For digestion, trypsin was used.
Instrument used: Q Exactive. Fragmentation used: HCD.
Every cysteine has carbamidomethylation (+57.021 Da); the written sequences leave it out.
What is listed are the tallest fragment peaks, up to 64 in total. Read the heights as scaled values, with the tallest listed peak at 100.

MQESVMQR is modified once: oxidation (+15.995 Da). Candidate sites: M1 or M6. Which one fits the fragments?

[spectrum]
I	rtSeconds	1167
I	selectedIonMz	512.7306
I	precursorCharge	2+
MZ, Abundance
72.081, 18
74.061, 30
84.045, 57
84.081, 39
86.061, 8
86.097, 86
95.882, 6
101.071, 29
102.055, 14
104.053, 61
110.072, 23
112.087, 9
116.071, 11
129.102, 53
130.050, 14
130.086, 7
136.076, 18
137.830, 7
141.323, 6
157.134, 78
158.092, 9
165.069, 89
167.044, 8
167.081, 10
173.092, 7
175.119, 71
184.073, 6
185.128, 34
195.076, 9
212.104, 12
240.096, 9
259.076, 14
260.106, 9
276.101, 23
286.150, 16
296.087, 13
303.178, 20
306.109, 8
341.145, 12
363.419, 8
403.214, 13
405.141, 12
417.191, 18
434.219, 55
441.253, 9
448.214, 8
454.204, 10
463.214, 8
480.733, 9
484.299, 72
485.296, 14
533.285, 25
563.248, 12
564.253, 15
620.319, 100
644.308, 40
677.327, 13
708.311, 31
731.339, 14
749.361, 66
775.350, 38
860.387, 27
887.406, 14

ion(s): y3 at 434.219, y5 at 620.319 and y6 at 749.361 | fits: M1 | does not fit: M6. It is on M1, making the peptide M(ox)QESVMQR.

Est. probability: 0.99
Fragment ions: {"72.081": "imm. V", "84.045": "imm. E-H2O", "101.071": "imm. Q", "102.055": "imm. E", "104.053": "imm. M", "112.087": "imm. R-NH3", "158.092": "y1-NH3", "175.119": "y1", "212.104": "b2-CH4SO", "259.076": "b2-NH3", "276.101": "b2", "286.150": "y2-NH3", "303.178": "y2", "341.145": "b3-CH4SO", "405.141": "b3", "417.191": "y3-NH3", "434.219": "y3", "480.733": "precursor-CH4SO^2", "533.285": "y4", "620.319": "y5", "749.361": "y6", "860.387": "y7-NH3"}